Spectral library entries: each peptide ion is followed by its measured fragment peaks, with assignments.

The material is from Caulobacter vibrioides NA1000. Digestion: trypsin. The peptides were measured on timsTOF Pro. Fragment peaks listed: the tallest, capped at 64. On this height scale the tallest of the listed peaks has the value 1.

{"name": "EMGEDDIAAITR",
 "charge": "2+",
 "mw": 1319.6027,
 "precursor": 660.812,
 "msms": [[216.091, 0.03], [221.054, 0.03], [233.095, 0.09, "a2"], [243.076, 0.04, "b2-H2O"], [249.160, 0.03], [259.136, 0.05, "y2-NH3"], [276.163, 0.20, "y2"], [284.087, 0.07], [301.103, 0.03], [303.087, 0.04], [303.097, 0.05], [318.112, 0.07, "b3"], [339.202, 0.03], [360.106, 0.05, "internal-EDD"], [371.191, 0.03, "internal-DIAA"], [389.251, 0.26, "y3"], [399.115, 0.18], [401.152, 0.05], [411.130, 0.04], [417.127, 0.15, "internal-GEDD"], [429.144, 0.10, "b4-H2O"], [442.204, 0.03], [443.261, 0.04, "y4-NH3"], [447.153, 0.07, "b4"], [454.188, 0.03], [460.287, 0.54, "y4"], [466.190, 0.03], [484.230, 0.03], [498.159, 0.03], [503.745, 0.03], [511.727, 0.03], [521.762, 0.05, "y10-H2O++"], [531.326, 1.00, "y5"], [544.170, 0.09, "b5-H2O"], [548.168, 0.06], [558.301, 0.04], [569.821, 0.03], [596.287, 0.08, "y11++"], [601.247, 0.03], [602.281, 0.03], [631.312, 0.03], [641.185, 0.14], [644.408, 0.40, "y6"], [646.293, 0.03], [648.638, 0.03], [659.197, 0.24, "b6-H2O"], [678.317, 0.03], [744.288, 0.08], [759.410, 0.05], [759.434, 0.44, "y7"], [772.276, 0.05, "b7-H2O"], [779.419, 0.04], [781.423, 0.04], [796.404, 0.03], [856.460, 0.04, "y8-H2O"], [861.324, 0.04, "b8"], [874.465, 0.51, "y8"], [875.501, 0.03], [914.354, 0.06, "b9-H2O"], [987.508, 0.03], [995.490, 0.04], [1003.507, 0.09, "y9"], [1060.529, 0.75, "y10"], [1320.620, 0.10]]}
Match confidence: secure, 99%

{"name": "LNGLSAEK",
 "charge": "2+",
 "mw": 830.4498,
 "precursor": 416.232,
 "msms": [[211.108, 0.03, "b2-NH3"], [211.119, 0.02], [228.133, 0.02, "b2"], [233.090, 0.02], [240.133, 0.11], [241.114, 0.02], [250.118, 0.03], [255.133, 0.02], [257.159, 0.03, "a3"], [258.143, 0.13, "y2-H2O"], [268.131, 0.04, "b3-NH3"], [276.154, 0.16, "y2"], [285.156, 0.08, "b3"], [288.116, 0.03], [295.141, 0.02], [311.170, 0.12], [319.142, 0.02], [327.166, 0.02], [329.183, 0.05, "y3-H2O"], [335.198, 0.02], [337.151, 0.07], [347.179, 0.04], [347.193, 0.25, "y3"], [353.216, 0.11], [354.179, 0.06], [355.158, 0.04], [356.182, 0.03], [372.186, 0.05, "internal-NGLS"], [380.190, 0.07], [383.194, 0.02], [390.178, 0.04], [398.674, 0.02], [399.195, 0.02], [403.232, 0.04], [406.141, 0.02], [408.189, 0.10], [414.195, 0.02], [425.218, 0.03], [426.201, 0.05], [426.214, 0.02], [430.226, 0.05], [434.194, 0.03], [434.225, 0.72, "y4"], [440.217, 0.02], [444.206, 0.03], [450.241, 0.02], [458.226, 0.06], [494.219, 0.02], [513.227, 0.03], [537.232, 0.03], [547.310, 0.17, "y5"], [553.218, 0.02], [554.245, 0.03], [586.321, 0.12, "y6-H2O"], [604.330, 1.00, "y6"], [614.315, 0.03], [616.322, 0.02], [648.302, 0.02], [666.326, 0.03], [683.333, 0.19], [700.370, 0.04, "y7-H2O"], [701.342, 0.50, "y7-NH3"], [718.374, 0.78, "y7"], [795.408, 0.04]]}
Match confidence: secure, 99%